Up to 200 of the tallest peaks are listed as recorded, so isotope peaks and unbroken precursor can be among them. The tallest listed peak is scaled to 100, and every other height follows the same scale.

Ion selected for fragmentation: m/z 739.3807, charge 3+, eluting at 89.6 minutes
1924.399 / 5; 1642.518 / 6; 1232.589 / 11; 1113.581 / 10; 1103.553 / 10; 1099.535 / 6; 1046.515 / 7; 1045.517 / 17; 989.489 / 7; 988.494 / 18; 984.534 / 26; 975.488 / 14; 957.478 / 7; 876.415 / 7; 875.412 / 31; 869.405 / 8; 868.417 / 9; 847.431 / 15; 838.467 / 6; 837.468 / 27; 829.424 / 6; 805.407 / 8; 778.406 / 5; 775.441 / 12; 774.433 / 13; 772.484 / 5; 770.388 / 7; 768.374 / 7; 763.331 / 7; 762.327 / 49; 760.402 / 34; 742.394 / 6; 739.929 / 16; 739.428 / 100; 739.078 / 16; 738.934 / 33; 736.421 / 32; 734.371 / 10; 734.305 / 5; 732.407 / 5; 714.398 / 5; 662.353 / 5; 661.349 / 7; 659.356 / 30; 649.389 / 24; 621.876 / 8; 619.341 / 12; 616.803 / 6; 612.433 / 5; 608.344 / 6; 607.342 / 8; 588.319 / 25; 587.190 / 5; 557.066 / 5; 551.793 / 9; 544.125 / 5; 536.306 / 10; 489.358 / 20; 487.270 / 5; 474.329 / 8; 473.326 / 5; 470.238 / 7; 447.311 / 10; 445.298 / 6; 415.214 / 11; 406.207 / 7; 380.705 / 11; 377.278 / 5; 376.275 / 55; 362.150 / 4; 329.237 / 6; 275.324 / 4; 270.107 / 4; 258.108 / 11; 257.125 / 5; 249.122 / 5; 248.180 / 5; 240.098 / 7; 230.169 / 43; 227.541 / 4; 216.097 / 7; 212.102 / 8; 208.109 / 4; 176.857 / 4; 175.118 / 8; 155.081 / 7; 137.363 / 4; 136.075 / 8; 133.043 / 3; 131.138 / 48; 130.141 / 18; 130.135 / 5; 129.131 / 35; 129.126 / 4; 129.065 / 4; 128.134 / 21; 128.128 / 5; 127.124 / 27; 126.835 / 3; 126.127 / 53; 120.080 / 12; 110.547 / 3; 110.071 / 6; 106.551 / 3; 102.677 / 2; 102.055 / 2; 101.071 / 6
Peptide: (+229.16)-VGSDATSQQEFTSC(+57.02)LK(+229.16)
Match confidence: confident
Other candidates: -
Precursor mass error: +0.3 ppm
Explained intensity: 52%
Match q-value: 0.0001
Organism: Felis catus
Ions assigned: [(101.071, "Q immonium"), (102.055, "E immonium"), (120.080, "F immonium"), (126.127, "tag reporter"), (127.124, "tag reporter"), (128.128, "tag reporter"), (128.134, "tag reporter"), (129.126, "tag reporter"), (129.131, "tag reporter"), (130.135, "tag reporter"), (130.141, "tag reporter"), (131.138, "tag reporter"), (133.043, "C(cam) immonium"), (216.097, "internal SQ"), (230.169, "whole tag"), (240.098, "internal QE-H2O"), (249.122, "internal FT"), (257.125, "internal QQ"), (258.108, "internal QE"), (329.237, "b1"), (376.275, "y1"), (377.278, "y1 iso1"), (445.298, "a3"), (489.358, "y2"), (588.319, "b4"), (649.389, "y3"), (659.356, "b5"), (732.407, "a6"), (736.421, "y4"), (742.394, "b6-H2O"), (760.402, "b6"), (770.388, "y11-H2O++"), (829.424, "b7-H2O"), (837.468, "y5"), (838.467, "y5 iso1"), (847.431, "b7"), (957.478, "b8-H2O"), (975.488, "b8"), (984.534, "y6"), (1103.553, "b9"), (1113.581, "y7"), (1232.589, "b10")]
Likely also present: (+229.16)-GC(+57.02)ITIIGGGDTATC(+57.02)C(+57.02)AK(+229.16) (3+), giving y2 447.311, y3 607.342, b4 661.349, b5 774.433, y5 868.417

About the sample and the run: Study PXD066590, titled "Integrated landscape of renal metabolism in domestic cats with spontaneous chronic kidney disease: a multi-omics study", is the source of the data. The material is from Felis catus. Recorded for this sample: material: kidney cortex. Proteolytic enzyme: trypsin. Instrument used: Orbitrap Fusion Lumos.